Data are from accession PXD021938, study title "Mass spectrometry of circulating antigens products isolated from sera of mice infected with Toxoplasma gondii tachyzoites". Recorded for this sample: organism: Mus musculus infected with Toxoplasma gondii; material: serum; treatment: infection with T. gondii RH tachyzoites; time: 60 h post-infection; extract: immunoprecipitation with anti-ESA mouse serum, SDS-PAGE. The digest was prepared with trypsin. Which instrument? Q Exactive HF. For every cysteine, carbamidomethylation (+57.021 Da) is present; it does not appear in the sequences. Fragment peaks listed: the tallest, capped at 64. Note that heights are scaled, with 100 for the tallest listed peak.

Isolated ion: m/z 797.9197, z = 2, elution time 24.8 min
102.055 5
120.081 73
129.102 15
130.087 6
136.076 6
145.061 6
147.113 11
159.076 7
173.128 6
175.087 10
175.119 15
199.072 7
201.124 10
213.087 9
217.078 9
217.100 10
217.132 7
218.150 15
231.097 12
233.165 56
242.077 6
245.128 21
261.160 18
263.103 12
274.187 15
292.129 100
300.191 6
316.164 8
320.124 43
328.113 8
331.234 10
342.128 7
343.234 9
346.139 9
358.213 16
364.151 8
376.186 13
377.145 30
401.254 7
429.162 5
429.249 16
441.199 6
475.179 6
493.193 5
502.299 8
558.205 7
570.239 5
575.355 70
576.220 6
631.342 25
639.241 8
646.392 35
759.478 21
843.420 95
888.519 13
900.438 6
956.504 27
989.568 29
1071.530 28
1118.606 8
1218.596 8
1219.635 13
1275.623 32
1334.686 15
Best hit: IFDTETEIAPFIAK
Confidence: firm
Intensity explained: 43%; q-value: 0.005; Precursor neutral mass: 1593.825 Da; Termini: one end was not made by the enzyme
Peak labels: imm E 102.055 | imm F 120.081 | y1-18 129.102 | y1-17 130.087 | y1 147.113 | y2-17 201.124 | y2 218.150 | a2 233.165 | b2 261.160 | APF internal 316.164 | y3 331.234 | FDT-18 internal 346.139 | PFI internal 358.213 | FDT internal 364.151 | b3 376.186 | IAPF internal 429.249 | FDTE internal 493.193 | y5 575.355 | y6 646.392 | y7 759.478 | y8 888.519 | y9 989.568 | y10 1118.606 | y12 1334.686